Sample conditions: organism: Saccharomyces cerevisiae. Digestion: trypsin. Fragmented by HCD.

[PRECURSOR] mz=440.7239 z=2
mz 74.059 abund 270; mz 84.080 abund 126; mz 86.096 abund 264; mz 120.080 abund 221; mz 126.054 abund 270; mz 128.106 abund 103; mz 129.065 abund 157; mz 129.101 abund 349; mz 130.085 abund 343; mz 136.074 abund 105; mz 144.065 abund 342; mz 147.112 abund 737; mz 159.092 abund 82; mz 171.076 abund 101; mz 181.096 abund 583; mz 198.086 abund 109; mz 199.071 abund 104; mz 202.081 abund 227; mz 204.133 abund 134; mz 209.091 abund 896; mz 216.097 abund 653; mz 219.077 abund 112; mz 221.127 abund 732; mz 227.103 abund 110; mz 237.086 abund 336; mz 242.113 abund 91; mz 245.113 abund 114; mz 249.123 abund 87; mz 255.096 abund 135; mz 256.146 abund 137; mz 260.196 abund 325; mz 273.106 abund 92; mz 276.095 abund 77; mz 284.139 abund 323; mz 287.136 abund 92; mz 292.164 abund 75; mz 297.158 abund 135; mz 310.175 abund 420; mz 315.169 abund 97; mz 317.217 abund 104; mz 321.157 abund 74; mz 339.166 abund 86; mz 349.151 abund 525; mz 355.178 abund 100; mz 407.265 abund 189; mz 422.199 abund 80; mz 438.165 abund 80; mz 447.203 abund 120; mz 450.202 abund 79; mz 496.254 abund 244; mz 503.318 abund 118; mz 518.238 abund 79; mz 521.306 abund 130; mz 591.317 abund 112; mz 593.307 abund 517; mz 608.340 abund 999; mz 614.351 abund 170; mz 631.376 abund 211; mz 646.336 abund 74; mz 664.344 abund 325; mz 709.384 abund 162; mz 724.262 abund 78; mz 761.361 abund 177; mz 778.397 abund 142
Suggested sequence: (ac)-ETSNFIK
Reliability: 85%
Modified residues: acetylation on the N-terminus | Precursor neutral mass: 879.433 Da
Identified fragments: 147.112 (y1) | 260.196 (y2) | 407.265 (y3) | 521.306 (y4) | 608.340 (y5) | 709.384 (y6) | 273.106 (b2) | 129.101 (y1-H2O) | 130.085 (y1-NH3) | 591.317 (y5-NH3) | 255.096 (b2-H2O) | 144.065 (a1) | 245.113 (a2) | 349.151 (SNF internal) | 74.059 (imm T) | 84.080 (imm K-NH3) | 86.096 (imm L/I) | 120.080 (imm F)